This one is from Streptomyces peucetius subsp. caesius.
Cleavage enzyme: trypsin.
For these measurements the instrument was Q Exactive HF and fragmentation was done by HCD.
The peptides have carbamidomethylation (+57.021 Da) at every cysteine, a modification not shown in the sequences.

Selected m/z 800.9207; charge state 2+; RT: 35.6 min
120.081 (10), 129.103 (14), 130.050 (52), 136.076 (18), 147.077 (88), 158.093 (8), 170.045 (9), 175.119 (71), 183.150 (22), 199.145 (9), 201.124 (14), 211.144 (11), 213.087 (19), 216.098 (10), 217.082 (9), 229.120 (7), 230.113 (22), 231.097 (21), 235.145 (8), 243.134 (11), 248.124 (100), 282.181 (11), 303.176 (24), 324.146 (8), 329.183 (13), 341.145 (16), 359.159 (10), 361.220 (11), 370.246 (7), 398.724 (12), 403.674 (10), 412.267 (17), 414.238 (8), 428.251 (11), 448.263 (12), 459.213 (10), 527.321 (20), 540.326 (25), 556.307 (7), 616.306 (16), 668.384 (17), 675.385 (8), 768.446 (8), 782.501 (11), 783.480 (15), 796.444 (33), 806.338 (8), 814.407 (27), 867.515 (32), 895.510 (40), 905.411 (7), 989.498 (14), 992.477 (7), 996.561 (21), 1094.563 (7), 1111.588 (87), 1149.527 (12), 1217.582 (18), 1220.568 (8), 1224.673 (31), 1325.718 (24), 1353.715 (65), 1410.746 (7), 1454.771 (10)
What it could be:
- RAALQQQVTDLETQ | very strong, 99%
Chemical formula: C66H113N21O25 | Monoisotopic mass: 1599.8216 Da | Matched intensity: 61% | Backbone bonds with an ion: 10 of 13 | Taxon: Streptomyces peucetius | Order taken from the database: R1-L4
Peaks accounted for:
* 248.124 = y2
* 147.077 = y1
* 1111.588 = b10
* 1353.715 = b12
* 130.050 = y1-NH3
* 895.510 = b8
* 796.444 = b7
* 867.515 = a8
* 1224.673 = b11
* 540.326 = b5
* 1325.718 = a12
* 230.113 = y2-H2O
* 996.561 = b9
* 231.097 = y2-NH3
* 412.267 = b4
* 668.384 = b6
* 201.124 = int. VT
* 329.183 = int. QVT
* 398.724 = b7²⁺
* 448.263 = b8²⁺
* 243.134 = int. LE
* 459.213 = int. TDLE
* 1454.771 = b13
* 359.159 = y3-H2O
* 217.082 = int. TD
* 768.446 = a7
* 1094.563 = b10-NH3
* 229.120 = int. DL